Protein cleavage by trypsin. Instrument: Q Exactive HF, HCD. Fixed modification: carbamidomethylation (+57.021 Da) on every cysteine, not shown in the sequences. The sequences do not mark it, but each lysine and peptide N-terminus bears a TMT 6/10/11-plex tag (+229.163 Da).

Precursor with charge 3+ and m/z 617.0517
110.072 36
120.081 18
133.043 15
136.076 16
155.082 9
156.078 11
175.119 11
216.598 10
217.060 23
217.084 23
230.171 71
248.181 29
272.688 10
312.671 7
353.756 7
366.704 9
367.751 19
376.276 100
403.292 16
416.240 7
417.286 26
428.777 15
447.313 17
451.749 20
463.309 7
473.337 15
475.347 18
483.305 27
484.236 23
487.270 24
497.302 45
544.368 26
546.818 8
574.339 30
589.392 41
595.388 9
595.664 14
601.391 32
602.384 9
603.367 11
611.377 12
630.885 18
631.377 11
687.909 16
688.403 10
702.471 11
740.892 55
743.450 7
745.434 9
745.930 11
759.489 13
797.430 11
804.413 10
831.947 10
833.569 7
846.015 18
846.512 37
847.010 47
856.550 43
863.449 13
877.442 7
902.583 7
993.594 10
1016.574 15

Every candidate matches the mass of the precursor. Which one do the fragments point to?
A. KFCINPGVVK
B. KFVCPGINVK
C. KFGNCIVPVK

B, sequence KFVCPGINVK. A count of matched b and y ions gives 4 for A, 16 for B and 4 for C.

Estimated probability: 99%
Peak annotations: y1 376.276, y2 475.347, y3 589.392, y4 702.471, y5 759.489, y6 856.550, y6 2+ 428.777, y7 1016.574, b2 2+ 367.751, b3 833.569, b3 2+ 417.286, b4 993.594, b4 2+ 497.302, b6 2+ 574.339, b7 2+ 630.885, b8 2+ 687.909, precursor-NH3 3+ 611.377, immonium F 120.081, immonium C(cam) 133.043, tag ion 230.171